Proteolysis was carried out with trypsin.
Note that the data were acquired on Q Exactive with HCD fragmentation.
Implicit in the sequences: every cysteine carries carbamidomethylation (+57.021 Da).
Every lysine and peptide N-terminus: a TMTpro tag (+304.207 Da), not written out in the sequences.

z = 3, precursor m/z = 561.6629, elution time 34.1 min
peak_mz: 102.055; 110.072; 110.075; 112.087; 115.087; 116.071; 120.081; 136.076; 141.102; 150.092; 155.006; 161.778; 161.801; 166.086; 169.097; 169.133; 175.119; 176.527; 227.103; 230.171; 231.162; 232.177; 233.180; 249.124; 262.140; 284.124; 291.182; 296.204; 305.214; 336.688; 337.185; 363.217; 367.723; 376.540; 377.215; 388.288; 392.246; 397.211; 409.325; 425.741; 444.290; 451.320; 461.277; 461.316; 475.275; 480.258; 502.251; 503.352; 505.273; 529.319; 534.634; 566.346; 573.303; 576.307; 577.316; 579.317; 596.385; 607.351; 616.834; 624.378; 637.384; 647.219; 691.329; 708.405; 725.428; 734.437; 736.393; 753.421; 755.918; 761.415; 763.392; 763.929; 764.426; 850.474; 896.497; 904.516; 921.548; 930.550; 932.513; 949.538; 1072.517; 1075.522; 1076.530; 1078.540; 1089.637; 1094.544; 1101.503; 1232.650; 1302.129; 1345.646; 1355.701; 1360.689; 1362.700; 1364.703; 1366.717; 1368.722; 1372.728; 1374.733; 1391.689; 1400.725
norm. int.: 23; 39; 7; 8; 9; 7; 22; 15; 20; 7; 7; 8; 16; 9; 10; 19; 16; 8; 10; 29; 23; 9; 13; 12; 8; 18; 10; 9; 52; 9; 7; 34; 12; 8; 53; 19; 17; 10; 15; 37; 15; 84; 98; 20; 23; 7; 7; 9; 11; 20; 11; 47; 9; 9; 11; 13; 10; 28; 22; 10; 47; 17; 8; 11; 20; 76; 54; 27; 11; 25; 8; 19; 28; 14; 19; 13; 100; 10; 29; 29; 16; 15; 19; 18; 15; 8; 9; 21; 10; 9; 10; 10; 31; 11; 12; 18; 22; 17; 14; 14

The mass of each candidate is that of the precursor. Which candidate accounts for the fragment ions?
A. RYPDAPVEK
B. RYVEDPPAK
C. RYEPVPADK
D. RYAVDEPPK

Best fit: C
b and y ion matches: 6 for A, 6 for B, 17 for C and 6 for D.

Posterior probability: 0.99
Marked peaks:
- 102.055: imm E
- 112.087: imm R-NH3
- 136.076: imm Y
- 231.162: b1 2+
- 284.124: internal PAD
- 305.214: intact tag
- 367.723: y4 2+
- 377.215: b3 2+
- 425.741: b4 2+
- 451.320: y1
- 461.316: b1
- 475.275: b5 2+
- 566.346: y2
- 596.385: a2
- 607.351: b2-NH3
- 616.834: b8 2+
- 624.378: b2
- 637.384: y3
- 725.428: a3
- 734.437: y4
- 736.393: b3-NH3
- 753.421: b3
- 850.474: b4
- 921.548: a5
- 930.550: y6
- 932.513: b5-NH3
- 949.538: b5
- 1232.650: b8